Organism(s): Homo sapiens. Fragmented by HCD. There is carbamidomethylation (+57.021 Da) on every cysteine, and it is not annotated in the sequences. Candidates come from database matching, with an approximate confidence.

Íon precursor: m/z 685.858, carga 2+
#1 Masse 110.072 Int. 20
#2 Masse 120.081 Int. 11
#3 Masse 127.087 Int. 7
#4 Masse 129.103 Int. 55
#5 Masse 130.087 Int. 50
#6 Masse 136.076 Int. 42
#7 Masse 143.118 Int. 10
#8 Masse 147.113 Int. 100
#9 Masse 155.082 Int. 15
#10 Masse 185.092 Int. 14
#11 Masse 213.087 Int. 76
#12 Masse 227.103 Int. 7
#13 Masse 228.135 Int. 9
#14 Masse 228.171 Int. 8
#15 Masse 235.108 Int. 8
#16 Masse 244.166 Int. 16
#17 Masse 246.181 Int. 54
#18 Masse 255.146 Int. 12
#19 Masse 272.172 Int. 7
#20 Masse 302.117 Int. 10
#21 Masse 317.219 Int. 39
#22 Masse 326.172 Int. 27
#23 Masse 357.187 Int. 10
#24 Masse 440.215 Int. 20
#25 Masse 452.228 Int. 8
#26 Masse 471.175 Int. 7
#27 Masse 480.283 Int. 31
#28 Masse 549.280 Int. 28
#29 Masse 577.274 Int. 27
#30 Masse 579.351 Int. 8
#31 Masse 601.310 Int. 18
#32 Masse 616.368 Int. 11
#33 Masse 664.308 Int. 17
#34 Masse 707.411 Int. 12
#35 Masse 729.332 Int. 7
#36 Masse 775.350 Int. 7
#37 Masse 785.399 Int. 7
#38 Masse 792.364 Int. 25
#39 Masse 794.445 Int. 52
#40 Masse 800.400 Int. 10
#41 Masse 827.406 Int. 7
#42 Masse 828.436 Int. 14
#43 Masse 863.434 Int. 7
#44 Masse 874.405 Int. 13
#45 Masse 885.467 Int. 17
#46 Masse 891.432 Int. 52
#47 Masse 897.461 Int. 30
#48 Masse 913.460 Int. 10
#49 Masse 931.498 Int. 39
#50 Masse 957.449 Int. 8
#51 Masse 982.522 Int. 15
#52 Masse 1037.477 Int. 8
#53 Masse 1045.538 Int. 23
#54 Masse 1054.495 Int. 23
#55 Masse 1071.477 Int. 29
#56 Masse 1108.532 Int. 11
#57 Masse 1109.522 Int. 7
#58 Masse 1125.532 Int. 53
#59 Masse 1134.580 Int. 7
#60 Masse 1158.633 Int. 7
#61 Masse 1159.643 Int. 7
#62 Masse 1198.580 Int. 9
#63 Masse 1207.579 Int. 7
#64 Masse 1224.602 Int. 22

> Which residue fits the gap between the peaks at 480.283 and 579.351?
Subtraction gives 99.068, which matches the residue mass of valine (V) (99.068).

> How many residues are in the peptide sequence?
12 residues.

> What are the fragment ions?
y1	147.113
b2	213.087
y1-H2O	129.103
y2	246.181
b10	1125.532
b8	891.432
y7	794.445
y1-NH3	130.087
imm(Y)	136.076
y8	931.498
y3	317.219
y4	480.283
a5	549.280
b3	326.172
b5	577.274
b7	792.364
b9	1054.495
y9	1045.538
b11	1224.602
b4	440.215
imm(H)	110.072
b6	664.308
a2	185.092
b8-NH3	874.405
y6	707.411
internal-LN	228.135
y5	579.351
y2-H2O	228.171
internal-YA	235.108
internal-LNHS	452.228
b9-NH3	1037.477
y10 13C	1159.643
a8	863.434
b11-NH3	1207.579
y10	1158.633

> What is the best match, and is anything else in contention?
- PDLNHSQVYAVK: firm
Looks chimeric with: AERPFPEEDPGPDGEGLLK (3+), giving b3 357.187, b5 601.310, y6 616.368, b7 827.406, y9 885.467, y10 982.522, b9 1071.477